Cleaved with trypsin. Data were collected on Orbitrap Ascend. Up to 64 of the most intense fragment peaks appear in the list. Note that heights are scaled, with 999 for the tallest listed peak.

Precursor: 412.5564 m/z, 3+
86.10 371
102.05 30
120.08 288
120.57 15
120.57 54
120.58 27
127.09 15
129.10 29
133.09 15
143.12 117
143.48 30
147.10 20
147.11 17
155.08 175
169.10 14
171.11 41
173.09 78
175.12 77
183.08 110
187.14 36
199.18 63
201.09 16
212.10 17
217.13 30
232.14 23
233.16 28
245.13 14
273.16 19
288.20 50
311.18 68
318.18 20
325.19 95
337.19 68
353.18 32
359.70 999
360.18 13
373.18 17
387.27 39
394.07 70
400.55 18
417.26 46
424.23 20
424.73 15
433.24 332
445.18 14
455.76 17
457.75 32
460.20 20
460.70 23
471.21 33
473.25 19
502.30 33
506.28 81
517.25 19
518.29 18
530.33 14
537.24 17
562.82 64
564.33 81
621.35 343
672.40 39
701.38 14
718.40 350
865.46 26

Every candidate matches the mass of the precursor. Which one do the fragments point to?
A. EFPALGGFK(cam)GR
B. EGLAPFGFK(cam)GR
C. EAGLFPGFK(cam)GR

C
Count the b and y ions that match: 6 for A, 8 for B and 12 for C.

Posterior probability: 90%
Matched peaks: 86.10 is L/I immonium, 102.05 is a1, 120.08 is F immonium, 127.09 is int(PG-CO), 143.12 is int(GL-CO), 155.08 is int(PG), 171.11 is int(GL), 173.09 is a2, 175.12 is y1, 183.08 is b2-H2O, 201.09 is b2, 217.13 is int(FP-CO), 232.14 is y2, 245.13 is int(FP), 311.18 is y5²⁺, 318.18 is int(GLF), 353.18 is b4-H2O, 359.70 is y6²⁺, 417.26 is y3, 433.24 is y7²⁺, 518.29 is y9²⁺, 564.33 is y4, 621.35 is y5, 701.38 is y6-NH3, 718.40 is y6, 865.46 is y7